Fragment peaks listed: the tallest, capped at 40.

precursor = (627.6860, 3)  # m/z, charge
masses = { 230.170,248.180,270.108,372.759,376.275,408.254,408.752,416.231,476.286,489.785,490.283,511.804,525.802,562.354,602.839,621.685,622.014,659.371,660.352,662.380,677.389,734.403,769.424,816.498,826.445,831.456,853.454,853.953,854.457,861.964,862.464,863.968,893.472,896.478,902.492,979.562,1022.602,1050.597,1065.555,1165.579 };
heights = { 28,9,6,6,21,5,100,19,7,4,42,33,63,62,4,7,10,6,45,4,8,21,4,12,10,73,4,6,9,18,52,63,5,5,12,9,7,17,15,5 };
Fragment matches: 376.28: y1+; 562.35: y2+; 734.40: y4+; 831.46: y5+; 416.23: y5++; 902.49: y6+; 1065.56: y7+; 769.42: y9++; 816.50: b3+; 408.75: b3++; 979.56: b4+; 490.28: b4++; 1050.60: b5+; 525.80: b5++; 602.84: b7++; 660.35: b8++; 659.37: y3-H2O+; 1022.60: a5+; 621.69: parent-H2O+++; 622.01: parent-NH3+++; 270.11: internal-PGD; 230.17: cleaved tag
Peptide call: (tmt)-NK(tmt)DYAPGDWK(tmt)
ID confidence: near certain
Explained intensity: 70% | From protein: Proteasome alpha-type subunits domain-containing protein (CTHT_0063920, G0SEJ0) | Residues: 183-192 | Protein's organism: Chaetomium thermophilum | Observed mass: 1880.036 Da

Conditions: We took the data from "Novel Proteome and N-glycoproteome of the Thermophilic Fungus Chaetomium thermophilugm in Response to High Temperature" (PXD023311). The sample was sourced from Thermochaetoides thermophila. Sample details: strain: CGMCC 3.17990; material: mycelium; medium: CCM medium; time: 3 days growth; temperature: 30, 50 and 55 °C mixed in one TMT set; fraction: 5. The proteins underwent trypsin digestion. Mass spectrometer: Q Exactive Plus. Fragmentation method: HCD.